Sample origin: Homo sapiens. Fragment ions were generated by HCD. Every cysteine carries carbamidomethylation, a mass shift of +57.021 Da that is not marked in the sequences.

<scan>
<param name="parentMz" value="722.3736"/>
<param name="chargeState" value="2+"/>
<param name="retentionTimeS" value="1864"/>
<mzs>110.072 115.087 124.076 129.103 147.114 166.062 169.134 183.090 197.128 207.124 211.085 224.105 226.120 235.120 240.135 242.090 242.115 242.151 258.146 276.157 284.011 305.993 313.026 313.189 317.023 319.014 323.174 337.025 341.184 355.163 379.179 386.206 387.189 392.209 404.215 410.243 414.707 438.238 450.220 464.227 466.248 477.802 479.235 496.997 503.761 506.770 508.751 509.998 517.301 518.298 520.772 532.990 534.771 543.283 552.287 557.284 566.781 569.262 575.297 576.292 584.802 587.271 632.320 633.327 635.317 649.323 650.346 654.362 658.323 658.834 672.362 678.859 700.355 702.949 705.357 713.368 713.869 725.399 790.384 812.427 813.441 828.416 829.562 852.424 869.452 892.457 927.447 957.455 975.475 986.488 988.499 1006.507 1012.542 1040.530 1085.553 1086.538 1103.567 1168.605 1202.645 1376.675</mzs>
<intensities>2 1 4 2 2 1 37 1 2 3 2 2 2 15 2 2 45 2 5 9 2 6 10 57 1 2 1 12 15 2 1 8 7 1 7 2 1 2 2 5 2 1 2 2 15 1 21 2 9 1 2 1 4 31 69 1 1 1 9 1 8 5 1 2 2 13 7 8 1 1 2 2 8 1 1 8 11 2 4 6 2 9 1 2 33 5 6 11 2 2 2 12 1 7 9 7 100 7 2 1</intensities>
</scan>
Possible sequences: {"SGPVPHGSAHLQEK": "99%"}
Modifications: none
Calculated mass: 1442.7266 Da
Mass error: +4.2 ppm
Bond coverage: 13 of 13
Protein's organism: Homo sapiens
Neutral mass: 1442.733 Da
Residues the ladder does not order: none
Ions assigned: y10 at 1103.567; y10(2+) at 552.287; a4 at 313.189; b3 at 242.115; internal-PV-CO at 169.134; y8 at 869.452; y10-H2O(2+) at 543.283; b4 at 341.184; y9(2+) at 503.761; internal-PH at 235.120; b13(2+) at 649.323; y9 at 1006.507; p-NH3(2+) at 713.869; y2 at 276.157; y4 at 517.301; y10-H2O at 1085.553; b6 at 575.297; y5 at 654.362; p-H2O(2+) at 713.368; b12(2+) at 584.802; y3-H2O at 386.206; y12(2+) at 650.346; b11 at 1040.530; y10-NH3 at 1086.538; y3 at 404.215; y3-NH3 at 387.189; y7 at 812.427; b10 at 927.447; internal-PHGSAH at 587.271; y2-H2O at 258.146; b10(2+) at 464.227; b9 at 790.384; internal-PH-CO at 207.124; y13(2+) at 678.859; b5 at 438.238; a5 at 410.243; Imm-H at 110.072; b11(2+) at 520.772; y6 at 725.399; y1 at 147.114; internal-PV at 197.128; y1-H2O at 129.103; y8-NH3 at 852.424; y11 at 1202.645; b3-H2O at 224.105; y9-H2O at 988.499; internal-LQ at 242.151; b12-NH3(2+) at 576.292; a11 at 1012.542; b7 at 632.320; b4-H2O at 323.174; b6-H2O at 557.284